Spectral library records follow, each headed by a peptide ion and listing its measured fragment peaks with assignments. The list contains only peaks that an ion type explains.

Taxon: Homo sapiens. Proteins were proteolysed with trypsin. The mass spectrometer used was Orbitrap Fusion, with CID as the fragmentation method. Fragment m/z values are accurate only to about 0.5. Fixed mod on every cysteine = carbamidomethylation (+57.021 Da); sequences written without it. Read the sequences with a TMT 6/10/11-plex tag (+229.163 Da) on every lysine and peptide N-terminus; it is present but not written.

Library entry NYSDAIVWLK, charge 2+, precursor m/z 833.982
376.3(50) "y1", 489.3(27) "b2-H2O or y2", 675.4(52) "y3", 709.3(90) "b4", 757.5(11) "y4-NH3", 774.6(81) "y4",
775.7(25) "y4 iso1", 780.4(47) "b5", 887.5(10) "y5", 893.4(50) "b6", 958.7(78) "y6", 975.6(11) "b7-NH3",
992.6(100) "b7", 993.7(15) "b7 iso1", 1160.7(20) "y8", 1178.7(23) "b8", 1291.8(26) "b9", 1323.8(17) "y9"
P(correct): 0.99

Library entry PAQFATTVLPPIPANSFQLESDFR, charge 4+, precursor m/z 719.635
322.1(2) "y2", 437.2(2) "y3", 514.4(49) "b8-H2O²⁺", 523.2(17) "b8²⁺", 579.9(28) "b9²⁺", 653.2(6) "y5",
654.0(2) "y5 iso1", 705.7(3) "y12²⁺", 766.2(5) "y6", 859.7(100) "y15²⁺", 894.4(4) "y7", 895.4(2) "y7 iso1",
916.1(25) "y16²⁺", 928.5(3) "b7-H2O", 1045.6(3) "b8", 1158.7(7) "b9", 1159.7(4) "b9 iso1"
P(correct): 0.99